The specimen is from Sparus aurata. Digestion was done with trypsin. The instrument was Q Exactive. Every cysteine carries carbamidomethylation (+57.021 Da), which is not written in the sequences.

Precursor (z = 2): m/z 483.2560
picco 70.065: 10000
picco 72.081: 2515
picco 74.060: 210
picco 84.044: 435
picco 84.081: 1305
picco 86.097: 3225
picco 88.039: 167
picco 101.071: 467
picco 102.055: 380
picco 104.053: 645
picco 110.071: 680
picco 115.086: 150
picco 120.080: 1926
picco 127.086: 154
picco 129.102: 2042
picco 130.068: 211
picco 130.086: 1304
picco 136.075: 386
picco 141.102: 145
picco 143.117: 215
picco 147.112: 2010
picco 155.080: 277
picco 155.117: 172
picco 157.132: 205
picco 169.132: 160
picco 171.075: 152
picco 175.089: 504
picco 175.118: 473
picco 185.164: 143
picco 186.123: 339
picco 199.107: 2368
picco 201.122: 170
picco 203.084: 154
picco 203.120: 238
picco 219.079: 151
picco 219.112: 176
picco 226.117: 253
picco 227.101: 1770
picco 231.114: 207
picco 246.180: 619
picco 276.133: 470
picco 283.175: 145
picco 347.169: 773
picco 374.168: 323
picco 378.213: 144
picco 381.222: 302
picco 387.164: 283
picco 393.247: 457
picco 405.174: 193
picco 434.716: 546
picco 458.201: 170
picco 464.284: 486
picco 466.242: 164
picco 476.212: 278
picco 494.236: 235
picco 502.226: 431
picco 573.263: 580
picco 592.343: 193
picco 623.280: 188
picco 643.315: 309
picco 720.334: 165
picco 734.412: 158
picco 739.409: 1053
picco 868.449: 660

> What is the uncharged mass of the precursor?
964.497 Da, where the mass equals 2 times (m/z − 1.00728).

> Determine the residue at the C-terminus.
It is lysine (K).

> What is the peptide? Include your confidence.
PEFQAFVK (prob. 99%)

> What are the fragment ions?
ion	m/z
P immonium	70.07
V immonium	72.08
E-H2O immonium	84.04
K-NH3 immonium	84.08
Q immonium	101.07
E immonium	102.06
F immonium	120.08
y1-H2O	129.10
y1-NH3	130.09
y1	147.11
a2	199.11
int AF	219.11
b2	227.10
y2	246.18
int FQ	276.13
int FQA	347.17
b3	374.17
int EFQ-H2O	387.16
y3	393.25
int EFQ	405.17
y4	464.28
int EFQA	476.21
int FQAF	494.24
b4	502.23
b5	573.26
y5	592.34
b6	720.33
y6	739.41
y7	868.45

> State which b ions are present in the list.
b2, b3, b4, b5 and b6.